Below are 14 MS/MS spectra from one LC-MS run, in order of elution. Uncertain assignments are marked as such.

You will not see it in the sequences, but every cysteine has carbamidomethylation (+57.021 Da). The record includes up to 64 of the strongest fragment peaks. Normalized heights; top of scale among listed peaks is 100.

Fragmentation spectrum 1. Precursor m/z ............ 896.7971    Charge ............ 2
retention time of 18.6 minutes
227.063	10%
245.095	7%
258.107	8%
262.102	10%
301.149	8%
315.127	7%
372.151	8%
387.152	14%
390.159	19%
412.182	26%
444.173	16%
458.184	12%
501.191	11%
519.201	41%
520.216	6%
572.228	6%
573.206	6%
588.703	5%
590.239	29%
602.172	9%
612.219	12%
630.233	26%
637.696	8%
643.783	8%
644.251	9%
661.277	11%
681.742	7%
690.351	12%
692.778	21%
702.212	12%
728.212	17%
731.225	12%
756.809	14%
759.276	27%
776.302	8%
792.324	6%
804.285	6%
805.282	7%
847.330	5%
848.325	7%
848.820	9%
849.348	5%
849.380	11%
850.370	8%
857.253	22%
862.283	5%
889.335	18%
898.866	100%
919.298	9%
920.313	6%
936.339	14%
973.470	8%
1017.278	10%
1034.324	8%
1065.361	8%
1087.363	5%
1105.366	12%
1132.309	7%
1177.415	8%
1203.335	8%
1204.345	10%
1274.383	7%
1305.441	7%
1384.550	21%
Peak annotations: 262.102 [y2]; 390.159 [y4]; 519.201 [y5]; 590.239 [y6]; 661.277 [y7]; 776.302 [y8]; 936.339 [y9]; 1065.361 [y10]; 728.212 [b7]; 857.253 [b8]; 1017.278 [b9]; 1132.309 [b10]; 1203.335 [b11]; 1274.383 [b12]; 315.127 [y3-H2O]; 372.151 [y4-H2O]; 572.228 [y6-H2O]; 573.206 [y6-NH3]; 644.251 [y7-NH3]; 444.173 [b5-H3PO4]; 501.191 [b6-H3PO4]; 630.233 [b7-H3PO4]; 759.276 [b8-H3PO4]; 919.298 [b9-H3PO4]; 1034.324 [b10-H3PO4]; 1105.366 [b11-H3PO4]; 1305.441 [b13-H3PO4]; 258.107 [int AGE]; 387.152 [int AGEE]; 1204.345 [b11 isotope]
Possible peptides: {"T(ph)SDSAGEECDAAEGAEN": "60%", "TSDS(ph)AGEECDAAEGAEN": "25%", "TS(ph)DSAGEECDAAEGAEN": "10%"}
These differ only in where the modification sits.

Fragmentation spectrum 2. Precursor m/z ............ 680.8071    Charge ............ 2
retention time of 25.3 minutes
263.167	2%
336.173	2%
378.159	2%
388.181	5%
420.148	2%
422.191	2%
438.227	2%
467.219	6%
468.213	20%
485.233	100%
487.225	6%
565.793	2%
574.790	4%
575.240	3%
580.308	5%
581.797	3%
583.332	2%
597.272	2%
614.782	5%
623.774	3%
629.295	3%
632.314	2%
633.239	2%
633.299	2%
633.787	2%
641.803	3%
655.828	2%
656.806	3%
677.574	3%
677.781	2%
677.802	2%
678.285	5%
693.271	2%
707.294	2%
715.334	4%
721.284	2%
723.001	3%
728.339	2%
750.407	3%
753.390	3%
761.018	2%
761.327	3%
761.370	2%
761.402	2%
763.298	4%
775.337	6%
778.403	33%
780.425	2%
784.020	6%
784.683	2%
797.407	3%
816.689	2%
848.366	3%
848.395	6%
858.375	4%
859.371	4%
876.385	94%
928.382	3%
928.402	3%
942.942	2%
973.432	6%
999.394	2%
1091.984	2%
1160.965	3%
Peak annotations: 388.181 [y4]; 485.233 [y5]; 763.298 [b7]; 876.385 [b8]; 973.432 [b9]; 487.225 [b9++]; 614.782 [b12++]; 467.219 [y5-H2O]; 580.308 [y6-H2O]; 778.403 [b8-H3PO4]; 858.375 [b8-H2O]; 565.793 [b12-H3PO4++]; 859.371 [b8-H2O isotope]
Possible peptides: {"TPKDS(ph)PGIPPSAN": "70%", "T(ph)PKDSPGIPPSAN": "10%"}
These differ only in where the modification sits.

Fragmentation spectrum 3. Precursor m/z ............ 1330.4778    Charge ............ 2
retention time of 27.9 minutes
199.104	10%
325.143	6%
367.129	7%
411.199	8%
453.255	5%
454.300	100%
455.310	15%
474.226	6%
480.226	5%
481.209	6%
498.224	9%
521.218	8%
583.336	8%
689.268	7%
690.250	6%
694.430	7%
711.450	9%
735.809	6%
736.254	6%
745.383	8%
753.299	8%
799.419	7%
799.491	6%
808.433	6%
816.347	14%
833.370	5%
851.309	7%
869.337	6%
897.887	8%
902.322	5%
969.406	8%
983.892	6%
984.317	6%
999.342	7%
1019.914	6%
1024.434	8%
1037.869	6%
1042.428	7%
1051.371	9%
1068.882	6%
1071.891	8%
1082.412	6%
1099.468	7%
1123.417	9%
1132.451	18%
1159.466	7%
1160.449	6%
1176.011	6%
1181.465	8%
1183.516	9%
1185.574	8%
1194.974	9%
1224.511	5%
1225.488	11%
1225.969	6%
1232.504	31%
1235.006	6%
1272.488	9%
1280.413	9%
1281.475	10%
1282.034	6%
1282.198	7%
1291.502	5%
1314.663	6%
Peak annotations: 454.300 [y4]; 583.336 [y5]; 711.450 [y6]; 984.317 [b9]; 983.892 [y17-H3PO4++]; 1181.465 [y20-NH3++]; 411.199 [b4-H3PO4]; 498.224 [b5-H3PO4]; 851.309 [b8-H2O]; 1281.475 [precursor-H3PO4++]
Possible peptides: {"NS(ph)VQSGESDS(ph)DEEEES(ph)KEPPIK": "25%", "NS(ph)VQSGES(ph)DS(ph)DEEEESKEPPIK": "20%", "NS(ph)VQSGES(ph)DSDEEEES(ph)KEPPIK": "15%", "NSVQS(ph)GESDS(ph)DEEEES(ph)KEPPIK": "10%"}
These differ only in where the modification sits.

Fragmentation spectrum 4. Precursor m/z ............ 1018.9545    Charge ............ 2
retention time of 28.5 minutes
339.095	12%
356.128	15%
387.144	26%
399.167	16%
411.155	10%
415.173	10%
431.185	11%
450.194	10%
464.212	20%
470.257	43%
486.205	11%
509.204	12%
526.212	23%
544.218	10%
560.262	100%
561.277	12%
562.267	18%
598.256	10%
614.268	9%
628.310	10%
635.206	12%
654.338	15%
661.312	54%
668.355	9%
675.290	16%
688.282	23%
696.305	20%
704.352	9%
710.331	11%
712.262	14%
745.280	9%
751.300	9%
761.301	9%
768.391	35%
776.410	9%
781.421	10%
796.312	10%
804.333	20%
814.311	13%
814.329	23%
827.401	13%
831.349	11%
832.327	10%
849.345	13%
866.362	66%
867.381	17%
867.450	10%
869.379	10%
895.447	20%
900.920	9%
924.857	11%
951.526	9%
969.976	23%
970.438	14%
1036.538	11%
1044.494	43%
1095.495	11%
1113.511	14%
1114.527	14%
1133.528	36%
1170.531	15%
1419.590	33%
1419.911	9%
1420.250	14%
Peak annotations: 560.262 [y5]; 661.312 [y6]; 1044.494 [y10]; 470.257 [b4]; 1113.511 [y11-H3PO4]; 895.447 [b8-H3PO4]; 969.976 [precursor-H3PO4++]
Possible peptides: {"LVQEENLS(ph)PGTQTPSNDK": "85%"}

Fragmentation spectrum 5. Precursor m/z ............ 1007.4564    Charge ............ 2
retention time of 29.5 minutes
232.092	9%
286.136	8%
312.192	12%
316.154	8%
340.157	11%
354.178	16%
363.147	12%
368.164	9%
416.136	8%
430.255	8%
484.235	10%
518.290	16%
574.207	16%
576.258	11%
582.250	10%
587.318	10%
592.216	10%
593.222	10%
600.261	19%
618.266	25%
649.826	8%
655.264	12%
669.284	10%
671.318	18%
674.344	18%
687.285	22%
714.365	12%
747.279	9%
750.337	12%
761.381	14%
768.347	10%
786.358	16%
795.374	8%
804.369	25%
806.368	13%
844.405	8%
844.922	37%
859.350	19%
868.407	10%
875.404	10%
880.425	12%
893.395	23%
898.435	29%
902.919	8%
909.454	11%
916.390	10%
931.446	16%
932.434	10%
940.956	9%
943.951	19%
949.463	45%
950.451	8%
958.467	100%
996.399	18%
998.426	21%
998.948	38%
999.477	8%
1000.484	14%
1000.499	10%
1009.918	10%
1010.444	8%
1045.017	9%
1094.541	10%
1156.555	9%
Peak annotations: 518.290 [y5]; 859.350 [y8]; 996.399 [y9]; 806.368 [y16++]; 893.395 [y18++]; 316.154 [b3]; 618.266 [b7]; 804.369 [b9]; 587.318 [y6-H3PO4]; 674.344 [y7-H3PO4]; 761.381 [y8-H3PO4]; 898.435 [y9-H3PO4]; 999.477 [y10-H3PO4]; 649.826 [y13-H3PO4++]; 844.405 [y18-H3PO4++]; 600.261 [b7-H2O]; 687.285 [b8-H2O]; 786.358 [b9-H2O]; 1000.499 [b11-H2O]; 958.467 [precursor-H3PO4++]; 998.948 [precursor-NH3++]; 232.092 [int SSG]
Possible peptides: {"IDSSGSASVLTHSSS(ph)GNSLK": "80%", "IDSSGSASVLTHSS(ph)SGNSLK": "10%", "IDSSGSASVLTHSSSGNS(ph)LK": "5%"}
These differ only in where the modification sits.

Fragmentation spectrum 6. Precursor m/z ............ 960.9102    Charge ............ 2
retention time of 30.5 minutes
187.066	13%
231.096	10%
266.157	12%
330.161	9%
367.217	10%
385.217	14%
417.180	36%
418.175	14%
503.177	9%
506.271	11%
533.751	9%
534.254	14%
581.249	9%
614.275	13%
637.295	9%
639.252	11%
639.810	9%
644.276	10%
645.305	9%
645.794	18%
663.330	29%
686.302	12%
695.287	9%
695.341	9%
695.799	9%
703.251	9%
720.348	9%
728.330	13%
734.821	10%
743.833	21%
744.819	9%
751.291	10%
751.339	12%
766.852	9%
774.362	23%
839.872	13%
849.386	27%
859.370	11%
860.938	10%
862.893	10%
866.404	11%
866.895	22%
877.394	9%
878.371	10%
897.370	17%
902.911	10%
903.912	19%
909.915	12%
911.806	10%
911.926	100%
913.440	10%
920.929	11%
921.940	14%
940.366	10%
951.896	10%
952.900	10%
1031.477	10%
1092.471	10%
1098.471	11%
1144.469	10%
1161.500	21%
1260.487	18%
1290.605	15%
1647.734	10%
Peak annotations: 385.217 [y3]; 663.330 [y5]; 849.386 [y7]; 1092.471 [y9]; 534.254 [b5]; 645.305 [y5-H2O]; 774.362 [y6-H2O]; 1161.500 [y10-H3PO4]; 581.249 [y10-H3PO4++]; 734.821 [y12-H2O++]; 417.180 [b4-H2O]; 940.366 [b8-NH3]; 1031.477 [b10-H3PO4]; 911.926 [precursor-H3PO4++]; 951.896 [precursor-H2O++]
Possible peptides: {"GFTEVKS(ph)QN(deam)GEFMTHK": "55%"}

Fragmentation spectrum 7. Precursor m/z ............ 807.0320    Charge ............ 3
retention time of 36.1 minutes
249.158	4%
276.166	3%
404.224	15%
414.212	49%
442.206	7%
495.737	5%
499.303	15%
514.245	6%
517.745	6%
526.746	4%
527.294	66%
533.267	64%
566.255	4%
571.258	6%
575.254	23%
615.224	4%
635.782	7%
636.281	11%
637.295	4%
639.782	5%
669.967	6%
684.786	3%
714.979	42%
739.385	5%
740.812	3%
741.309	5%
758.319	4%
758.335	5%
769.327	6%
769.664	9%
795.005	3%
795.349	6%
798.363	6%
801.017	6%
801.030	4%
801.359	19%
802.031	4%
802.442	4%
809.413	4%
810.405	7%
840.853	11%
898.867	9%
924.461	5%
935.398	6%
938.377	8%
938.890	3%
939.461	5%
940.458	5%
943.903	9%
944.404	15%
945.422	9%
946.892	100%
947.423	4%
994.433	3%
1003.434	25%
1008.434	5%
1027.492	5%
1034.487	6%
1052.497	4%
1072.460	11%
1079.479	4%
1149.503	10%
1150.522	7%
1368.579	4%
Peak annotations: none
Possible peptides: no peptide assigned

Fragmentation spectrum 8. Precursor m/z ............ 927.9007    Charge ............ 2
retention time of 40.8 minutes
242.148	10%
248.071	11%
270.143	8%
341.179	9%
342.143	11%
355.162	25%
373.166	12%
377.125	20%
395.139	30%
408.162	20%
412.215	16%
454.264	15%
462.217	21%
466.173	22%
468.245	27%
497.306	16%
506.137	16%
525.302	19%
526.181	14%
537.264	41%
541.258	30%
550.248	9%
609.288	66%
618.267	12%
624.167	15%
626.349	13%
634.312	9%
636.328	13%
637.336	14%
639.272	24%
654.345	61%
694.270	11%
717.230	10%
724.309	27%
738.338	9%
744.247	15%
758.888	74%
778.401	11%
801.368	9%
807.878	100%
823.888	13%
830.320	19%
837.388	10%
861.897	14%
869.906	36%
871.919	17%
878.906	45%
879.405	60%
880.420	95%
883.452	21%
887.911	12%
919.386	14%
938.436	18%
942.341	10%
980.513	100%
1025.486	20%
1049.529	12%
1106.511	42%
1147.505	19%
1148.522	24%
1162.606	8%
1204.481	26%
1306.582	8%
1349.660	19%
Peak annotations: 462.217 [y4]; 609.288 [y5]; 724.309 [y6]; 837.388 [y7]; 938.436 [y8]; 1025.486 [y9]; 1349.660 [y12]; 506.137 [b4]; 717.230 [b6]; 830.320 [b7]; 408.162 [b4-H3PO4]; 1148.522 [b11-H3PO4]; 878.906 [precursor-H3PO4++]; 919.386 [precursor-NH3++]; 412.215 [int PNLS]; 626.349 [int PNLSTL]; 879.405 [precursor-H3PO4++ isotope]
Possible peptides: {"HS(ph)SNPNLSTLDFGEEK": "75%", "HSS(ph)NPNLSTLDFGEEK": "20%"}
These differ only in where the modification sits.

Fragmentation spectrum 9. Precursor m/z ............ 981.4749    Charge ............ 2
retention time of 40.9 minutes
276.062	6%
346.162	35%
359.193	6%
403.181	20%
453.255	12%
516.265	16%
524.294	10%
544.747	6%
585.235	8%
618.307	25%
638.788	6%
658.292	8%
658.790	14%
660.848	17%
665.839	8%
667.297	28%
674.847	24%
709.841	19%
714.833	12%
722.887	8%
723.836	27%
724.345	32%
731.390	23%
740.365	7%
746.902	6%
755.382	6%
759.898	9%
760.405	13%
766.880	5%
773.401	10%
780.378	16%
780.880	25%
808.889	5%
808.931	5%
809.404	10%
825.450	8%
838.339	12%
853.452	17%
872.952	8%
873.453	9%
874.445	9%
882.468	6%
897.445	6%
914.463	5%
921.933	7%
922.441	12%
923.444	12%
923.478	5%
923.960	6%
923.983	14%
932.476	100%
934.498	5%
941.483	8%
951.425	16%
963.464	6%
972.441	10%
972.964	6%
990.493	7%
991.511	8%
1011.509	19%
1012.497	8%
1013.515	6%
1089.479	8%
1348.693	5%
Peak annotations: 346.162 [y3]; 403.181 [y4]; 516.265 [y5]; 773.401 [y8]; 874.445 [y9]; 1011.509 [y10]; 838.339 [b7]; 951.425 [b8]; 544.747 [b9++]; 638.788 [b11++]; 667.297 [b12++]; 723.836 [b13++]; 780.378 [b14++]; 808.889 [b15++]; 921.933 [b17++]; 755.382 [y8-H2O]; 453.255 [b4-H3PO4]; 524.294 [b5-H3PO4]; 740.365 [b7-H3PO4]; 853.452 [b8-H3PO4]; 618.307 [b12-H3PO4++]; 658.292 [b12-H2O++]; 658.790 [b12-NH3++]; 1348.693 [b13-H3PO4]; 674.847 [b13-H3PO4++]; 714.833 [b13-H2O++]; 731.390 [b14-H3PO4++]; 759.898 [b15-H3PO4++]; 872.952 [b17-H3PO4++]; 932.476 [precursor-H3PO4++]; 972.964 [precursor-NH3++]; 359.193 [int TSGI]; 760.405 [b15-H3PO4++ isotope]; 780.880 [b14++ isotope]; 873.453 [b17-H3PO4++ isotope]; 922.441 [b17++ isotope]
Possible peptides: {"RQVS(ph)ASELHTSGILGPET": "90%", "RQVSAS(ph)ELHTSGILGPET": "10%"}
These differ only in where the modification sits.

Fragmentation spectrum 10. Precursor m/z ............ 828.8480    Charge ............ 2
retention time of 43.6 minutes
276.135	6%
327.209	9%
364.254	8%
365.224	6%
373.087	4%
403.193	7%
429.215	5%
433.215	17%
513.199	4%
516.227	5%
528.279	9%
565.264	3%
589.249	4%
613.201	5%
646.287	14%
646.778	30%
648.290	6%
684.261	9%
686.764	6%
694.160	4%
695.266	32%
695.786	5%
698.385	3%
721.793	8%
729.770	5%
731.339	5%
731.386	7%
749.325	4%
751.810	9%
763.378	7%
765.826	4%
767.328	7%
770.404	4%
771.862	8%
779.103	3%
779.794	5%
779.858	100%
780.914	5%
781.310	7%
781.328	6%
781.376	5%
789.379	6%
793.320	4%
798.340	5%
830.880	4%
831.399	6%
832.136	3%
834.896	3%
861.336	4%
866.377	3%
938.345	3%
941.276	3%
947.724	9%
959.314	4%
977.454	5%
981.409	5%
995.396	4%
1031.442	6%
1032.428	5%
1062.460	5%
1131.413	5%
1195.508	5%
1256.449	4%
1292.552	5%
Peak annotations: 433.215 [y5]; 959.314 [y9]; 695.266 [y13++]; 751.810 [y14++]; 365.224 [b4]; 528.279 [b5]; 698.385 [b7]; 861.336 [y9-H3PO4]; 1031.442 [y11-H3PO4]; 516.227 [y11-H3PO4++]; 646.287 [y13-H3PO4++]; 686.764 [y13-NH3++]; 731.339 [y15-H3PO4++]; 779.858 [precursor-H3PO4++]
Possible peptides: {"PGLPYGLS(ph)DDESGGGR": "90%"}

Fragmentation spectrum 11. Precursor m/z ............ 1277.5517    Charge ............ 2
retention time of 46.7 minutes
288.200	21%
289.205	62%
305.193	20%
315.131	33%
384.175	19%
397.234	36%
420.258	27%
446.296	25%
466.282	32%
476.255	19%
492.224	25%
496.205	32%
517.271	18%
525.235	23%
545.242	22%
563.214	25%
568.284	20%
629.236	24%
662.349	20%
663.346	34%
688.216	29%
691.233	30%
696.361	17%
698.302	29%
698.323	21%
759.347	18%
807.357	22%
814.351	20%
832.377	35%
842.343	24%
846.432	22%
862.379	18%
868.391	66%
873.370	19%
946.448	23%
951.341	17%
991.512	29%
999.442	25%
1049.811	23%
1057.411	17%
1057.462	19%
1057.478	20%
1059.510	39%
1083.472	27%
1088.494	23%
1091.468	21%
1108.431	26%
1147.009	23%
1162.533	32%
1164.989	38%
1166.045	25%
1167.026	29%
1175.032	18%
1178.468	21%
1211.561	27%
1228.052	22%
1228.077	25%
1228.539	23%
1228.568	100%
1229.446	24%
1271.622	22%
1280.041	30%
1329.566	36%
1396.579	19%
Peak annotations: 288.200 [y2]; 517.271 [y4]; 1059.510 [y9]; 696.361 [b7]; 868.391 [b9]; 999.442 [b10]; 305.193 [b3-H2O]; 1396.579 [b15-H3PO4]; 1228.052 [precursor-H3PO4++]
Possible peptides: {"KPPAACAGDMADAAS(ph)PCSVVNDLR with an M+1 precursor": "55%"}

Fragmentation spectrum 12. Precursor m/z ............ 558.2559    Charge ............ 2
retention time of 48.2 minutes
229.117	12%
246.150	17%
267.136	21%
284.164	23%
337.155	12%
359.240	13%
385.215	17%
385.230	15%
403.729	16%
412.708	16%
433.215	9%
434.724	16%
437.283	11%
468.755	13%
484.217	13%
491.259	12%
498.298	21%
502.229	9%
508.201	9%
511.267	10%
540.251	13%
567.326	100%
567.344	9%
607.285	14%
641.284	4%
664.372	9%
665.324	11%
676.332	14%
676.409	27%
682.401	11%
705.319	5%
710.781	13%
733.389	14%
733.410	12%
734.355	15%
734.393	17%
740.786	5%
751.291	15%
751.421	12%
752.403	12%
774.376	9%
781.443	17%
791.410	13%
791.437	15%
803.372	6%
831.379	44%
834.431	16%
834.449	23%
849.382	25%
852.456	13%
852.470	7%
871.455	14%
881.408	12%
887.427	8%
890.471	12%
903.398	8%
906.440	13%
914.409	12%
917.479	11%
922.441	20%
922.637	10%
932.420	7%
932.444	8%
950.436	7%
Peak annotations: 267.136 [y2]; 385.215 [b3]; 498.298 [b4]; 849.382 [b7]; 950.436 [b8]; 433.215 [y4-H2O]; 567.326 [b5-H3PO4]; 284.164 [b5-H3PO4++]; 664.372 [b6-H3PO4]; 751.421 [b7-H3PO4]; 831.379 [b7-H2O]; 852.456 [b8-H3PO4]; 932.420 [b8-H2O]
Possible peptides: {"RIDIS(ph)PSTF": "99%"}

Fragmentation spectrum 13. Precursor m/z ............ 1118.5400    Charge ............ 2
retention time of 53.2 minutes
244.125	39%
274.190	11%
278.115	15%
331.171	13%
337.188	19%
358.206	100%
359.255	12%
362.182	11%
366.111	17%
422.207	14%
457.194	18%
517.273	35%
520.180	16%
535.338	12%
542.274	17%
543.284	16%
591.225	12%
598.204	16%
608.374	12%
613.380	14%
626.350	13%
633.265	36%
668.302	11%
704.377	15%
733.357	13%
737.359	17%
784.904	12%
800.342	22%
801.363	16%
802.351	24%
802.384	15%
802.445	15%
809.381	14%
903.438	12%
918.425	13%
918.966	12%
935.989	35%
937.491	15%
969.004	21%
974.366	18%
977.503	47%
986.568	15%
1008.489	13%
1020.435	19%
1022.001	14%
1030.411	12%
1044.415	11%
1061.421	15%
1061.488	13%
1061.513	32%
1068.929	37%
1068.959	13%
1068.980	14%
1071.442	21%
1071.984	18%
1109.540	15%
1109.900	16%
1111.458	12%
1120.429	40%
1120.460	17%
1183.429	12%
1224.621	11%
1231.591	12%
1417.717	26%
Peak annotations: 358.206 [y3]; 802.384 [y7]; 903.438 [y8]; 1061.513 [y10]; 1417.717 [y14]; 935.989 [y19++]; 366.111 [b3]; 520.180 [b5]; 633.265 [b6]; 918.425 [b9]; 244.125 [y2-NH3]; 977.503 [y20-H3PO4++]; 422.207 [b5-H3PO4]; 801.363 [b8-H2O]; 1109.540 [precursor-H2O++]
Possible peptides: {"PST(ph)PGLSVVSGISATSEDIPNK": "60%", "PS(ph)TPGLSVVSGISATSEDIPNK": "15%"}
These differ only in where the modification sits.

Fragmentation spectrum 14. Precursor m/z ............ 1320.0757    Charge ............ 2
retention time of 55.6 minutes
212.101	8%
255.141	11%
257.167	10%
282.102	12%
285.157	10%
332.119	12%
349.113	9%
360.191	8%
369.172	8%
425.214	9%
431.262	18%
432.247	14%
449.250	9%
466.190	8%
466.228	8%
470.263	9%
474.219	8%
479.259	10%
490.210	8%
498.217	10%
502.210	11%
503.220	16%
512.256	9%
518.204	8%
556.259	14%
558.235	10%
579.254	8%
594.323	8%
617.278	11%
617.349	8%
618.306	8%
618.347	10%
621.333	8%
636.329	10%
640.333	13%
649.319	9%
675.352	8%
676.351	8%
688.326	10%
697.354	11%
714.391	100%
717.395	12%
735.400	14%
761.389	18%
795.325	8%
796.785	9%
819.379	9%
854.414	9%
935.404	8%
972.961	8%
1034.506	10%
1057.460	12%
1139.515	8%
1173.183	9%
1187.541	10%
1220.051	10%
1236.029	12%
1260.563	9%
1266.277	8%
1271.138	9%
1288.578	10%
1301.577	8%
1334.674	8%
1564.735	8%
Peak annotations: 431.262 [y4]; 617.349 [y5]; 714.391 [y6]; 502.210 [b5]; 688.326 [b7]; 697.354 [y6-NH3]; 369.172 [b4-H2O]; 474.219 [a5]; 285.157 [int NLG]; 618.347 [y5 isotope]
Possible peptides: {"AVSEDVSNGSSGSPS(ph)PGDTLPWNLGK with an M+1 precursor": "20%", "AVSEDVSNGSSGS(ph)PSPGDTLPWNLGK with an M+1 precursor": "15%", "AVSEDVSN(deam)GS(ph)SGSPSPGDTLPWNLGK": "10%", "AVSEDVSNGSSGSPSPGDT(ph)LPWNLGK with an M+1 precursor": "5%"}

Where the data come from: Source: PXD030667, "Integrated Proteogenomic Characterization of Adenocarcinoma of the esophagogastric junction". Taxonomy: Homo sapiens. Enzyme: trypsin. The instrument used was autoflex.